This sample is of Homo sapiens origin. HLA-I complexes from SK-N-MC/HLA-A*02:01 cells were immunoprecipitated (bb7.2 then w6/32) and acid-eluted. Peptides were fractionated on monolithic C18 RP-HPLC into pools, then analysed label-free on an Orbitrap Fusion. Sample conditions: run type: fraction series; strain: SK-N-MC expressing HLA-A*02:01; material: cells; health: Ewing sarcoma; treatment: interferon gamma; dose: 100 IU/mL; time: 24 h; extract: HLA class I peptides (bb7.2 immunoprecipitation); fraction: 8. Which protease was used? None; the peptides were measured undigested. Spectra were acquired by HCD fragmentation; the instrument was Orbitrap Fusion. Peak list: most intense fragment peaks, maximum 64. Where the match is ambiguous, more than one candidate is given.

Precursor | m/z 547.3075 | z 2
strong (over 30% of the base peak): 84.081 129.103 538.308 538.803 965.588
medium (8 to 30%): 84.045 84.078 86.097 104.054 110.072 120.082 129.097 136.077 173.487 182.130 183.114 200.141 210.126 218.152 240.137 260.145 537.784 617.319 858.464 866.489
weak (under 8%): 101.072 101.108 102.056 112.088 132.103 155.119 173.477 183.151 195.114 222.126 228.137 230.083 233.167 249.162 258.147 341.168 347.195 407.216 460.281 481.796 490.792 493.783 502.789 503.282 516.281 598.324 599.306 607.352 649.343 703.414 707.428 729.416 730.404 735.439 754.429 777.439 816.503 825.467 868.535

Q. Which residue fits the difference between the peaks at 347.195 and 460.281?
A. gap=113.086; residue=leucine or isoleucine (L/I); residue mass=113.084

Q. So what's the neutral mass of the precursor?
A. Computed: 1092.600 Da. Method: (m/z − 1.00728) × 2.

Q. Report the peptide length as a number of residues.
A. The peptide has 9 residues.

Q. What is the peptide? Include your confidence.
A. QVMKFIEKA - 99%

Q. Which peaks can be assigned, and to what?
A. 84.081: imm K-NH3, 538.803: precursor-NH3++, 538.308: precursor-H2O++, 86.097: imm L/I, 200.141: a2, 866.489: y7, 218.152: y2, 84.045: imm E-H2O, 617.319: b5-NH3, 210.126: b2-H2O, 858.464: b7-H2O, 104.054: imm M, 120.082: imm F, 493.783: b8-H2O++, 607.352: y5, 101.072: a1, 228.137: b2, 502.789: b8++, 730.404: b6-NH3, 341.168: b3-H2O, 407.216: int(MKF), 101.108: imm K, 102.056: imm E, 460.281: y4, 347.195: y3, 729.416: b6-H2O

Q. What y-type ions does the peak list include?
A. y2, y3, y4, y5 and y7.

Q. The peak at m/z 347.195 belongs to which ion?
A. The peak at m/z 347.195 is y3: the last 3 residues (EKA), charge 1+.

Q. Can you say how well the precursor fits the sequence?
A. m/z calculated: 547.3074. Resulting error: +0.3 ppm.